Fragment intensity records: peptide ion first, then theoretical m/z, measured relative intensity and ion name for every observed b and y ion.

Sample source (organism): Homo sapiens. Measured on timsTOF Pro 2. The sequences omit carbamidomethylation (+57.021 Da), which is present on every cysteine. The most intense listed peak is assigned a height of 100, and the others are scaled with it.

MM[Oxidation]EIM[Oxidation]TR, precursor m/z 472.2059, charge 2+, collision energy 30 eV
m/z 408.126 (I 54) (b3)
m/z 423.202 (I 57) (y3)
m/z 536.286 (I 100) (y4)
m/z 665.329 (I 31) (y5)
m/z 812.364 (I 55) (y6)

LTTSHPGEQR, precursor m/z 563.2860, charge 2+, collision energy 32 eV
m/z 489.242 (I 46) (y4)
m/z 586.294 (I 100) (y5)
m/z 723.353 (I 7) (y6)
m/z 810.385 (I 7) (y7)
m/z 911.433 (I 34) (y8)

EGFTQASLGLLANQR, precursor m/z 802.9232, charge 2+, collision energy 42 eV
m/z 303.178 (I 52) (y2)
m/z 417.220 (I 36) (y3)
m/z 435.187 (I 58) (b4)
m/z 488.258 (I 58) (y4)
m/z 563.246 (I 30) (b5)
m/z 601.342 (I 75) (y5)
m/z 634.283 (I 63) (b6)
m/z 714.426 (I 12) (y6)
m/z 721.315 (I 42) (b7)
m/z 771.447 (I 100) (y7)
m/z 884.531 (I 54) (y8)
m/z 891.421 (I 28) (b9)
m/z 971.563 (I 47) (y9)
m/z 1004.505 (I 33) (b10)
m/z 1042.600 (I 30) (y10)
m/z 1117.589 (I 27) (b11)
m/z 1170.659 (I 37) (y11)
m/z 1188.626 (I 5) (b12)
m/z 1271.707 (I 12) (y12)
m/z 1302.669 (I 30) (b13)

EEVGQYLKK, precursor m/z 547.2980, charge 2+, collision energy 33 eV
m/z 259.092 (I 55) (b2)
m/z 388.292 (I 72) (y3)
m/z 551.355 (I 38) (y4)
m/z 706.304 (I 20) (b6)
m/z 736.435 (I 77) (y6)
m/z 819.388 (I 63) (b7)
m/z 835.504 (I 100) (y7)
m/z 947.483 (I 71) (b8)
m/z 964.546 (I 59) (y8)

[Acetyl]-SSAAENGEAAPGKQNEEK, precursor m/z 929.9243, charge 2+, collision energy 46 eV
m/z 288.119 (I 100) (b3)
m/z 488.199 (I 28) (b5)
m/z 602.242 (I 74) (b6)
m/z 788.306 (I 79) (b8)
m/z 859.343 (I 21) (b9)
m/z 929.469 (I 42) (y8)
m/z 1000.506 (I 33) (y9)
m/z 1071.543 (I 24) (y10)

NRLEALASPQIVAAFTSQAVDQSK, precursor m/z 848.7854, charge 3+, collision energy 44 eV
m/z 234.145 (I 56) (y2)
m/z 477.230 (I 64) (y4)
m/z 513.278 (I 14) (b4)
m/z 540.793 (I 53) (b10++)
m/z 555.775 (I 55) (y10++)
m/z 576.299 (I 42) (y5)
m/z 584.315 (I 15) (b5)
m/z 597.336 (I 45) (b11++)
m/z 646.870 (I 69) (b12++)
m/z 647.336 (I 29) (y6)
m/z 682.388 (I 73) (b13++)
m/z 697.399 (I 21) (b6)
m/z 768.436 (I 42) (b7)
m/z 855.468 (I 72) (b8)
m/z 862.427 (I 30) (y8)
m/z 949.510 (I 68) (b18++)
m/z 963.474 (I 100) (y9)
m/z 1080.580 (I 61) (b10)
m/z 1110.543 (I 47) (y10)
m/z 1181.580 (I 45) (y11)
m/z 1193.664 (I 25) (b11)
m/z 1252.617 (I 43) (y12)
m/z 1292.732 (I 35) (b12)
m/z 1351.685 (I 20) (y13)